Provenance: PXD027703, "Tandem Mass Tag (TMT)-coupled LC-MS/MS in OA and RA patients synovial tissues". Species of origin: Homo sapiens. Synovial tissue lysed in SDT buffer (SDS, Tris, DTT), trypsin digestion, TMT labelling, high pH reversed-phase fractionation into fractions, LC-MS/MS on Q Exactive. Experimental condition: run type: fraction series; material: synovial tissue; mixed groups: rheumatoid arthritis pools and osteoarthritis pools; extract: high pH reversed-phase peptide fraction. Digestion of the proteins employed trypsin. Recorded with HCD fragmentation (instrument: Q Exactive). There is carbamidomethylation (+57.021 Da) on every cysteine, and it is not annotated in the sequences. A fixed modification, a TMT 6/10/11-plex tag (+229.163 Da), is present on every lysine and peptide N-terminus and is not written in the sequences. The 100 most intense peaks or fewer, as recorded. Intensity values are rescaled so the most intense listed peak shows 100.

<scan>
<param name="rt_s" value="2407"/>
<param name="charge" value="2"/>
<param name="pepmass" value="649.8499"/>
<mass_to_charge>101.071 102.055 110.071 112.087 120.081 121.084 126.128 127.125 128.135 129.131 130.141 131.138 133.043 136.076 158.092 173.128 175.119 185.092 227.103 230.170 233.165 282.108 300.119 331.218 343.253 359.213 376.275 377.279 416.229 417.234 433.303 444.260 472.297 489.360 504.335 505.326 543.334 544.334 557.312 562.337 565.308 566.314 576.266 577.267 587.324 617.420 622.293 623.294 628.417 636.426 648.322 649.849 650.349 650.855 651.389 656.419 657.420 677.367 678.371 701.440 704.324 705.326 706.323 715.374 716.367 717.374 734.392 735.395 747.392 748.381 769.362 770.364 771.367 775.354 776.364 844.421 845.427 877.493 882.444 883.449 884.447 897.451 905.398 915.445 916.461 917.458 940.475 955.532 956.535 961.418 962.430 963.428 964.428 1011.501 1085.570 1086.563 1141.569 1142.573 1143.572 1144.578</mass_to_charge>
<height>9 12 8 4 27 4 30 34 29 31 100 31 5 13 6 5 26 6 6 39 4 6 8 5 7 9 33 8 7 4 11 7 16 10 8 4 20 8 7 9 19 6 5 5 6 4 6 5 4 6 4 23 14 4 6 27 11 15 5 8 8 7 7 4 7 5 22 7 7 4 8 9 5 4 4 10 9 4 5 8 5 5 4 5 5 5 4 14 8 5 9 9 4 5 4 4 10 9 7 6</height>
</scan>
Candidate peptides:
1. ELFDYNLR: confident, 99%
Modifications: only the fixed ones | Chemical formula: C57[13C]4H92N13[15N]O17 | Theoretical neutral mass: 1297.6869 Da | Precursor mass error: -1.3 ppm | Share of listed intensity explained: 49% | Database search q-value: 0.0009 | Source protein: E3 ubiquitin-protein ligase UBR4 (UBR4, Q5T4S7) | Protein's organism: Homo sapiens | Observed mass: 1297.685 Da | Residues whose order the peaks leave open: F3-D4
Labelled peaks: immonium E (102.055) | immonium R-NH3 (112.087) | immonium F (120.081) | immonium F isotope (121.084) | reporter ion (126.128) | reporter ion (127.125) | reporter ion (128.135) | reporter ion (129.131) | reporter ion (130.141) | reporter ion (131.138) | immonium Y (136.076) | y1-NH3 (158.092) | y1 (175.119) | whole tag (230.170) | a1 (331.218) | b1 (359.213) | b2 (472.297) | y4 (565.308) | y4 isotope (566.314) | precursor²⁺ (649.849) | precursor²⁺ isotope (650.349) | precursor²⁺ 2nd isotope (650.855) | b4 (734.392) | b4 isotope (735.395) | b5 (897.451) | b6 (1011.501)
Likely also present: IEDEQALGIQLQK (3+, m/z 648.38): y1 (376.275) | y2 (504.335) | b3 (587.324) | y3 (617.420) | b4 (716.367) | b5 (844.421) | b8 (1085.570)